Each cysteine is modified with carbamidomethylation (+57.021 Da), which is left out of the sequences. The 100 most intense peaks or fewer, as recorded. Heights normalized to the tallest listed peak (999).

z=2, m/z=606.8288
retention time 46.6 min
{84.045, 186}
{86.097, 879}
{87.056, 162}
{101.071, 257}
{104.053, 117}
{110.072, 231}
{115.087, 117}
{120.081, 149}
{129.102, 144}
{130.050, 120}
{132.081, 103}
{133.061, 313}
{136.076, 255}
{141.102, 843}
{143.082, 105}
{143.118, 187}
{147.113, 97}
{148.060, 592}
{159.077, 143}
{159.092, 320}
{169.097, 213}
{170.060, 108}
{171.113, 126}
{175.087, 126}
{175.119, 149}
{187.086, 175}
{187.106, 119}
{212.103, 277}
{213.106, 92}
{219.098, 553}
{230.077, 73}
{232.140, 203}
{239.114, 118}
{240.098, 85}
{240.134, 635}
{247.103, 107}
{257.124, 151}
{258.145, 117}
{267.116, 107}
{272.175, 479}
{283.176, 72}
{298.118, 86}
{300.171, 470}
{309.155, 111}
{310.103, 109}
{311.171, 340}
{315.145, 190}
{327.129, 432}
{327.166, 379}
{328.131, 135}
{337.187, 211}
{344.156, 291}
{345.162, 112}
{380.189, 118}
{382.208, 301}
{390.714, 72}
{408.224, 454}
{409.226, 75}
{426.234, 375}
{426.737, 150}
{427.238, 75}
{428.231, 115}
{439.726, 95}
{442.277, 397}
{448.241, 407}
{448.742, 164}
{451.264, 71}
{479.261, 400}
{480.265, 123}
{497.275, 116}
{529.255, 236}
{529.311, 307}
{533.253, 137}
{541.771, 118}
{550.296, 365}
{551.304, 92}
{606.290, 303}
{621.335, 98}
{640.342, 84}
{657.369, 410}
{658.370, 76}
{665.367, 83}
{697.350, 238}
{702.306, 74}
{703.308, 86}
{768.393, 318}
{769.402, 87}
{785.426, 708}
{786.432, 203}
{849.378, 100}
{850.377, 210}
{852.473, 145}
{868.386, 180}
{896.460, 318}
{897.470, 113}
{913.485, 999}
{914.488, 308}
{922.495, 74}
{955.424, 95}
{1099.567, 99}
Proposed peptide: IWQQQSPLGR (0.99)
Formula: C54H85N17O15
Theoretical neutral mass: 1211.6411 Da
Share of listed intensity explained: 40%
Bond coverage: 8 of 9
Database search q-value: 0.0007
Source protein: CDP-diacylglycerol--glycerol-3-phosphate 3-phosphatidyltransferase (pgsA, A0ABX6ECD5)
Position in protein: 68-77
Measured neutral mass: 1211.643 Da
Stretches of unproven order: P7-L8
Assigned peaks:
y1+: 175.119
y2+: 232.140
y4+: 442.277
y5+: 529.311
y6+: 657.369
y7+: 785.426
y8+: 913.485
y9+: 1099.567
b2+: 300.171
b3+: 428.231
y6-NH3+: 640.342
y7-NH3+: 768.393
y8-NH3+: 896.460
y8-H2O++: 448.241
y9-NH3++: 541.771
a2+: 272.175
internal QQS: 344.156
internal QSPL: 426.234
immonium Q-NH3: 84.045
immonium L/I: 86.097
immonium Q: 101.071
immonium W: 159.092
internal QQS 13C: 345.162
internal QSPL 13C: 427.238
y8-H2O++ 13C: 448.742
y6+ 13C: 658.370
y7-NH3+ 13C: 769.402
y7+ 13C: 786.432
y8-NH3+ 13C: 897.470
y8+ 13C: 914.488

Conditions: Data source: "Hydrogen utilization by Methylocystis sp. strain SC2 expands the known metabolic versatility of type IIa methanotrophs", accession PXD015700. The material is from Methylocystis hydrogenophila. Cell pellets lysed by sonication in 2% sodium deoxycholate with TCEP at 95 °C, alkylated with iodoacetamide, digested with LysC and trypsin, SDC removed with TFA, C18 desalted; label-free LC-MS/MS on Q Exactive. Experimental condition: strain: SC2; material: cells. Proteins were digested with trypsin. The mass spectrometer was Q Exactive.